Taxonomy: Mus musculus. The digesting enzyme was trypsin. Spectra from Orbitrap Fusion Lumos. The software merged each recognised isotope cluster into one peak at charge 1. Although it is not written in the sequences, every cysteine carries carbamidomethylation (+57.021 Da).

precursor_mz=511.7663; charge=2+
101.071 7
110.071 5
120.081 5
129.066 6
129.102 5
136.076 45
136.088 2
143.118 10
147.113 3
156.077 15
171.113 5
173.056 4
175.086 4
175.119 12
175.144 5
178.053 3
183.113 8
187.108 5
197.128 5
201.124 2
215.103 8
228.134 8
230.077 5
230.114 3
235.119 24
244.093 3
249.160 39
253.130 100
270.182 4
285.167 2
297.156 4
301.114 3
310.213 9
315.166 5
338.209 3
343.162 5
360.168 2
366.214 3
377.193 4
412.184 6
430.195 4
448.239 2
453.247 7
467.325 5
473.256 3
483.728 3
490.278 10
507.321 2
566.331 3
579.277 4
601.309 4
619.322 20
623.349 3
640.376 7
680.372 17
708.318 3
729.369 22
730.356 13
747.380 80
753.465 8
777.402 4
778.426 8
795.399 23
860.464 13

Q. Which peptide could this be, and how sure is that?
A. GAVDGGLSIPH
Chance of being right: 99%

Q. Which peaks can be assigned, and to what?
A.
a2 101.071
Imm-H 110.071
b2 129.066
y1 156.077
b3 228.134
internal-DGG 230.077
y2-H2O 235.119
y2 253.130
a4 315.166
b4 343.162
y3 366.214
y4 453.247
y5 566.331
y6 623.349
y7 680.372
y8 795.399

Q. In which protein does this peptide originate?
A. Large ribosomal subunit protein uL18 (Rpl5, P47962), residues 165 to 175.

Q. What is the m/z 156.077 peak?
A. The ion observed at m/z 156.077 is y1. It represents the last residue (H), charge 1+.